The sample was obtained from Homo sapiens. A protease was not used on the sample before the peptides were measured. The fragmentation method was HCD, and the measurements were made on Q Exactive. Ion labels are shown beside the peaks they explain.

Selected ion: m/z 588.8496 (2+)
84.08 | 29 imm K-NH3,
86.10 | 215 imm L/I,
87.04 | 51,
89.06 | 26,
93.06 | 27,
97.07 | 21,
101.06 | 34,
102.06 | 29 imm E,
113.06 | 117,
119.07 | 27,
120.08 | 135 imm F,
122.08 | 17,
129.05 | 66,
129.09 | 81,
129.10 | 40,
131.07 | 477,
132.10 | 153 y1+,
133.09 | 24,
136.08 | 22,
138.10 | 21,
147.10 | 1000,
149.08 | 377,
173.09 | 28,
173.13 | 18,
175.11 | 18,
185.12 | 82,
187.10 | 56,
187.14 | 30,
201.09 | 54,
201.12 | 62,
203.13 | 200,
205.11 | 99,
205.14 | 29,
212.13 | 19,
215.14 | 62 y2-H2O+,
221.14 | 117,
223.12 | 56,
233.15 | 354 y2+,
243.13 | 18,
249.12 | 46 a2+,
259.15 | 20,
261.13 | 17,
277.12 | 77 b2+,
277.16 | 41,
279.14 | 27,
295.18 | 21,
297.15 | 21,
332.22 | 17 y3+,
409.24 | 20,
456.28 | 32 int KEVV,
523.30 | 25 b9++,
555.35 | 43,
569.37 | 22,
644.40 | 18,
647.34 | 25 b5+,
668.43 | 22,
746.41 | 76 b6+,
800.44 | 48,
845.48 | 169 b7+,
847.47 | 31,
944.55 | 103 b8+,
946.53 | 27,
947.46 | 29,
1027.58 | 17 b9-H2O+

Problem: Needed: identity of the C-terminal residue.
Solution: Leucine or isoleucine, i.e. L/I.

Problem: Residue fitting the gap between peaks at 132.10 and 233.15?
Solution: Here the gap is 101.05, a match for threonine (T) with its residue mass of 101.05.

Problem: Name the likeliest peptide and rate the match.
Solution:
  FEIKEVVVTL (99%)

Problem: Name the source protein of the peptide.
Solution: Intermembrane lipid transfer protein VPS13C (VPS13C, Q709C8), residues 1429 to 1438.

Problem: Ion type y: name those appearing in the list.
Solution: y1, y2 and y3.

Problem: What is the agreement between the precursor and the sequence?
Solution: m/z calculated: 588.8474. Resulting error: +3.8 ppm.